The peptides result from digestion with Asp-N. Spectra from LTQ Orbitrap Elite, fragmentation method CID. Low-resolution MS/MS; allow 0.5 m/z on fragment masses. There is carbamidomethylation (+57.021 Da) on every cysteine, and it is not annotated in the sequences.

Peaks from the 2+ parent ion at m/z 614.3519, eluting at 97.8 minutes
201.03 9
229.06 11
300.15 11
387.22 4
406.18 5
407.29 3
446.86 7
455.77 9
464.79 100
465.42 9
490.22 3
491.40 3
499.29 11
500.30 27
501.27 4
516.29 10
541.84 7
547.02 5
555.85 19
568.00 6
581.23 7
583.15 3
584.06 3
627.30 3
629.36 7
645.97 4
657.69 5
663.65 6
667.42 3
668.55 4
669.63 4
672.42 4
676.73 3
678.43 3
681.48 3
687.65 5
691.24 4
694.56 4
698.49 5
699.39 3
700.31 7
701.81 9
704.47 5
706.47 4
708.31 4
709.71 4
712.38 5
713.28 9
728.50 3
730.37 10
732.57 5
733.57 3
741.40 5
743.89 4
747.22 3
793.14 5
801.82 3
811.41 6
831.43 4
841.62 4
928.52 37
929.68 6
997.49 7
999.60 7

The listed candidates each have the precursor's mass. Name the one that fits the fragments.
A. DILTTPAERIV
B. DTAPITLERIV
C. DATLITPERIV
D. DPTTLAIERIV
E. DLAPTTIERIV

E
Matched fragment ions of the b and y series: 10 for A, 9 for B, 7 for C, 10 for D and 16 for E.

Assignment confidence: 0.99
Peak labels: y(3) +RIV at 387.22, y(4) +E at 516.29, y(5) +I at 629.36, y(6) +T at 730.37, y(7) +T at 831.43, y(8) +P at 928.52, y(8)++ at 464.79, y(9) +A at 999.60, y(9)++ at 500.30, b(2) +DL at 229.06, b(3) +A at 300.15, b(9) at 997.49, b(10)++ +I at 555.85, y(8)-H2O++ at 455.77, b(6)-H2O at 581.23, a(2) at 201.03, y(4)-NH3 or b(9)++ at 499.29, y(8) isotope at 929.68